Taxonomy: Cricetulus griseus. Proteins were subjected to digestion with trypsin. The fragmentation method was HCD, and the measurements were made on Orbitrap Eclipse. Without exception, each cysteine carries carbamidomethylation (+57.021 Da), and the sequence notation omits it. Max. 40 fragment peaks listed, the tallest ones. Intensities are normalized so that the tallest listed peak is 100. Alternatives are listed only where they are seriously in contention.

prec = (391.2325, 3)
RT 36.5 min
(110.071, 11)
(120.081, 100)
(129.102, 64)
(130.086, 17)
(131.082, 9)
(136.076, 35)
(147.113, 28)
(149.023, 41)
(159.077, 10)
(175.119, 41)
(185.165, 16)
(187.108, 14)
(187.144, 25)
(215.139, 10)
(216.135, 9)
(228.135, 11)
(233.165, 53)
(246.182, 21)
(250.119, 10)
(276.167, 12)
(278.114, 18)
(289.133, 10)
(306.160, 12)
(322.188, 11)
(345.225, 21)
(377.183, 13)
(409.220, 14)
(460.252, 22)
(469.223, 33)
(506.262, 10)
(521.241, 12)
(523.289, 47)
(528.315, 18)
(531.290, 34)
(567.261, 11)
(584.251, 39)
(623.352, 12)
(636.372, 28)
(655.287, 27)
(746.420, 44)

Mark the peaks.
175.119 y_1
345.225 y_3
460.252 y_4
531.290 y_5
216.135 b_2
528.315 b_6

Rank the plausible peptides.
SKGAIAIADAVR
Match probability: 99%